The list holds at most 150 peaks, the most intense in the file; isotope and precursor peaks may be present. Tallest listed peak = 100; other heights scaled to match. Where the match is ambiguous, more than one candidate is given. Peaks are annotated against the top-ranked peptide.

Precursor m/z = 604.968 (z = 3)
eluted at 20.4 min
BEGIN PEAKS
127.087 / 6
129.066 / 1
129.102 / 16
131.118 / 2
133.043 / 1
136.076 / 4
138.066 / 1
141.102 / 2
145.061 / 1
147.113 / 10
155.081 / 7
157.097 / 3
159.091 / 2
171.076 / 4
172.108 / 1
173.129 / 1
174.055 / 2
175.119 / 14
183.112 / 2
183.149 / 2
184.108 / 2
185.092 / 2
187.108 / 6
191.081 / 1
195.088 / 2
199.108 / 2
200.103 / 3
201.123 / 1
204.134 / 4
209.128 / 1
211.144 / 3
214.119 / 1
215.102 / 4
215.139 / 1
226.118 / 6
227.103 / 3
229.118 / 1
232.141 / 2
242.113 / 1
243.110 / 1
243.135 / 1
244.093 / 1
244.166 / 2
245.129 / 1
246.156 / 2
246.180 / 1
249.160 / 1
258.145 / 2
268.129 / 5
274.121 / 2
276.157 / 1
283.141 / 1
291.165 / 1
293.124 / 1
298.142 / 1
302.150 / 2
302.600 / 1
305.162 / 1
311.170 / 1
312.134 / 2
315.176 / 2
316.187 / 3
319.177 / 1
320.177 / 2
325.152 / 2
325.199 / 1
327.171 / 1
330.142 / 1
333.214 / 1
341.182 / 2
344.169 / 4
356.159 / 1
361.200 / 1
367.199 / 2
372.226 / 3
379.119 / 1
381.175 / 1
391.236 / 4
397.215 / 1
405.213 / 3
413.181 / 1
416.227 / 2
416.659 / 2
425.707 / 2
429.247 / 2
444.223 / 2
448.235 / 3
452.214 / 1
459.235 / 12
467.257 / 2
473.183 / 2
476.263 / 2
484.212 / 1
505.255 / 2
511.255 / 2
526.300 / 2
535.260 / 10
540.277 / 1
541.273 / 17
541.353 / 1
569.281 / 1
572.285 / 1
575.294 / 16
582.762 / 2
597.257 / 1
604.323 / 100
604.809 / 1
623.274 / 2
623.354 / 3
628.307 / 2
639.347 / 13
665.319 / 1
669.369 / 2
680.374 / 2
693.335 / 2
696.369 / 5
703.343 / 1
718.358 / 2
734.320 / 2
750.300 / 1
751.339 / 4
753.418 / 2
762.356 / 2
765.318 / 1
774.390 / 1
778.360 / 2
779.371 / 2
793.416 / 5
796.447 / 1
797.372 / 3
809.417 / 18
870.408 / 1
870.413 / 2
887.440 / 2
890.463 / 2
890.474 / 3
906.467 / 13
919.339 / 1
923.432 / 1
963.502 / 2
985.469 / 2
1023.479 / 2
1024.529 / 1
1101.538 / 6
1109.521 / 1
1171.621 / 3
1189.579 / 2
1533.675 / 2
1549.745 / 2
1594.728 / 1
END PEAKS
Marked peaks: 147.113 y1, 204.134 y2, 372.226 y4, 429.247 y5, 526.300 y6, 639.347 y7, 320.177 y7^2+, 696.369 y8, 809.417 y9, 405.213 y9^2+, 906.467 y10, 963.502 y11, 157.097 b2, 367.199 b4, 665.319 b8, 779.371 b9, 187.108 y2-17, 258.145 y3-17, 129.102 a2, 226.118 internal AGP, 242.113 internal GPS, 243.110 internal GNA, 268.129 internal GPP[+15.9949], 283.141 internal GPAG, 325.152 internal GPP[+15.9949]G, 330.142 internal SGNA, 356.159 internal PSGN, 381.175 internal PP[+15.9949]GP[+15.9949], 452.214 internal PP[+15.9949]GPS, 484.212 internal PSGNAG
Possible peptides:
- VGPP[+15.9949]GPSGNAGPP[+15.9949]GP[+15.9949]PGPAGK 40%
- VGPP[+15.9949]GPSGNAGPP[+15.9949]GPP[+15.9949]GPAGK 25%
Precursor neutral mass: 1811.882 Da

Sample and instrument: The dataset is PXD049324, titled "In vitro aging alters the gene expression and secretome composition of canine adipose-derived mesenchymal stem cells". Sample organism: Canis lupus familiaris. Sample conditions: strain: adipose-derived mesenchymal stem cells; material: secretome (conditioned culture medium); health: healthy donor; medium: serum-free DMEM low glucose, 48 h; extract: TCA/deoxycholate protein precipitation, trypsin digest. Proteolysis: trypsin. Recorded on Q Exactive Plus.